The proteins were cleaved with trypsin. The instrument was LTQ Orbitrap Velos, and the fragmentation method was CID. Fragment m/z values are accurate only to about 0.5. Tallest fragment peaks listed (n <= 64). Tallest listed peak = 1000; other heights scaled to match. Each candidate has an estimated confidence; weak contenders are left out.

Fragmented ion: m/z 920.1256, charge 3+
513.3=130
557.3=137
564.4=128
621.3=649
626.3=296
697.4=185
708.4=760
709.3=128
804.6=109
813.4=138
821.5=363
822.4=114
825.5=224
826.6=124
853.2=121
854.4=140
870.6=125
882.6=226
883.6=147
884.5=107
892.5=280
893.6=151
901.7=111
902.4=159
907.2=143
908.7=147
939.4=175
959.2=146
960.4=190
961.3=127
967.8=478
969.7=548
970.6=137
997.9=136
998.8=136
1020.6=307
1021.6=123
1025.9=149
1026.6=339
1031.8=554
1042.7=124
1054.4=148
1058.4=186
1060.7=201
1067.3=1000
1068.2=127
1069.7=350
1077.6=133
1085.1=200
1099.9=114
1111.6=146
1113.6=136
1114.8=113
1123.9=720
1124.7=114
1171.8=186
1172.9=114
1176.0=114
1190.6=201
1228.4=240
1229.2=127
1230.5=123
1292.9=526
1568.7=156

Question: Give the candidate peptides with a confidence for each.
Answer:
1. DAINVIAQGGDGGTADIGLQALSGM[Oxidation]LER | 99%

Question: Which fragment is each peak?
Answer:
* 564.4 = y4
* 621.3 = y5 +G
* 708.4 = y6 +S
* 821.5 = y7 +L
* 892.5 = y8 +A
* 1020.6 = y9 +Q
* 1190.6 = y11 +GL
* 853.2 = y17(2+)
* 967.8 = y20(2+) +GGD
* 1031.8 = y21(2+) +Q
* 1067.3 = y22(2+) +A
* 1123.9 = y23(2+) +I
* 513.3 = b5
* 697.4 = b7 +IA
* 825.5 = b8 +Q
* 882.6 = b9 +G
* 1054.4 = b11 +GD
* 1111.6 = b12 +G
* 1568.7 = b17
* 813.4 = b18(2+) +G
* 969.7 = b21(2+) +LQA
* 1069.7 = b23(2+) +LS
* 1171.8 = b25(2+) +GM[Oxidation]
* 1228.4 = b26(2+) +L
* 1292.9 = b27(2+) +E
* 1060.7 = b23-H2O(2+)
* 626.3 = b6 or b14-H2O(2+)
* 939.4 = b10 or y19(2+)
* 709.3 = y6+i
* 822.4 = y7+i
* 826.6 = b8+i
* 883.6 = b9+i
* 893.6 = y8+i
* 1021.6 = y9+i

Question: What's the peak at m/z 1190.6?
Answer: The peak at m/z 1190.6 comes from y11, that is, the last 11 residues (GLQALSGMLER), charge 1+.

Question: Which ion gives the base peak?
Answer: The peak at m/z 1067.3 is the ion y22(2+), which here means the last 22 residues (AQGGDGGTADIGLQALSGMLER), charge 2+.

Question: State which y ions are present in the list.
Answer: y4, y5, y6, y7, y8, y9, y11, y17, y20, y21, y22 and y23.